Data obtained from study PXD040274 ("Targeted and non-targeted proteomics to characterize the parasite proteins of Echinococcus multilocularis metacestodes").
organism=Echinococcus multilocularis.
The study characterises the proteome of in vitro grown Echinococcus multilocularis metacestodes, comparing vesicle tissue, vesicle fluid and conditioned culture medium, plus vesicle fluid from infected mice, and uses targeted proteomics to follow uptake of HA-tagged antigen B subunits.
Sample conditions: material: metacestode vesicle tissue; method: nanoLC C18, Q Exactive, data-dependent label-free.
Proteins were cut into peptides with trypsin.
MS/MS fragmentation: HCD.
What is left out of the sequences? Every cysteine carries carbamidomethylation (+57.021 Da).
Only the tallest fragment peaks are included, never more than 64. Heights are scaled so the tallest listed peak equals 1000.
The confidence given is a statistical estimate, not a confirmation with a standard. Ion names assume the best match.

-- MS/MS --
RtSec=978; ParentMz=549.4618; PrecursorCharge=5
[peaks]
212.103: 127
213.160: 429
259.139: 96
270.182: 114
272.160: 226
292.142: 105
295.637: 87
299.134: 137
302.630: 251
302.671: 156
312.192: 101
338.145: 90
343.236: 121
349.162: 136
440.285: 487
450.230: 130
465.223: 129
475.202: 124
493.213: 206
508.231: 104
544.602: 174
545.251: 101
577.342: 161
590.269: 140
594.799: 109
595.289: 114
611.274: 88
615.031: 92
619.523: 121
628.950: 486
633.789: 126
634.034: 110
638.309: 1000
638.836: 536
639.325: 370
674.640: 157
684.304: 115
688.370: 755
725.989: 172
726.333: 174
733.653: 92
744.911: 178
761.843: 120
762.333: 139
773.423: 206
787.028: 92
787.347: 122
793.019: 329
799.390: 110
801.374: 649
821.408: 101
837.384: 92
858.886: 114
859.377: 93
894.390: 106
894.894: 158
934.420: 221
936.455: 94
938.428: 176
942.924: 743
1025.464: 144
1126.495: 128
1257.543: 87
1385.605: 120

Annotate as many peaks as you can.
y4 (450.230); y6 +ST (638.309); y7 +Y (801.374); y8 +H (938.428); y9 +S (1025.464); y10 +T (1126.495); y11 +M (1257.543); y12 +Q (1385.605); y13^2 +H (761.843); y13^3 (508.231); y15^2 +GH (858.886); y16^2 +A (894.390); y17^2 +P (942.924); y17^3 (628.950); y18^3 +H (674.640); y20^3 +PG (725.989); y23^3 +GSG (793.019); b2 +VL (213.160); b3 +G (270.182); y2-17 (259.139); y12-18^2 (684.304); y17-17^2 (934.420); int(GPG) (212.103); int(PGH) (292.142); int(GPGS) (299.134); int(GPGH) (349.162); y16^2 isotope (894.894)

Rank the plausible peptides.
VLGPGSGPGHPAGHHQMTSHYSTSSTR, 99%

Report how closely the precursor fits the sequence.
The theoretical m/z is 549.4609, which gives an error of +1.6 ppm.